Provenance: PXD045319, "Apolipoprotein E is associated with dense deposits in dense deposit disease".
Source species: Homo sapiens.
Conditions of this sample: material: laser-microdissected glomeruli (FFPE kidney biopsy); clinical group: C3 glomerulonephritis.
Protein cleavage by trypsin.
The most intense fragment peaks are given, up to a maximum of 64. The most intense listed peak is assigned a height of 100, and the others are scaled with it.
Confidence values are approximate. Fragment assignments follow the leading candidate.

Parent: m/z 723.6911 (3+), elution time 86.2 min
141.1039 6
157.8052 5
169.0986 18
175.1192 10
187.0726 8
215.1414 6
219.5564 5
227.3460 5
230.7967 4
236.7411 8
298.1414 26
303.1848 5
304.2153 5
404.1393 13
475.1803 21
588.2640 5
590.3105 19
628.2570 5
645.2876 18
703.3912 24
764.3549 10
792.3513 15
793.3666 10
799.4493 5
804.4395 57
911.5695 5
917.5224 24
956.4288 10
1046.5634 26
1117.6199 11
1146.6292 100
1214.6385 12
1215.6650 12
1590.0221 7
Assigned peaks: 175.1192 [y1], 590.3105 [y4], 703.3912 [y5], 804.4395 [y6], 917.5224 [y7], 1046.5634 [y8], 1117.6199 [y9], 1214.6385 [y10], 404.1393 [b2], 475.1803 [b3], 588.2640 [b4], 645.2876 [b5], 792.3513 [b6], 764.3549 [a6], 141.1039 [int(PA-CO)], 169.0986 [int(PA)], 215.1414 [int(IT)], 298.1414 [int(PAE)]
First choice: [+57.0215]-C[+57.0215]WALGFYPAEITLTWQR [fair, 75%]; other [speculative, 25%]
Observed mass: 2168.051 Da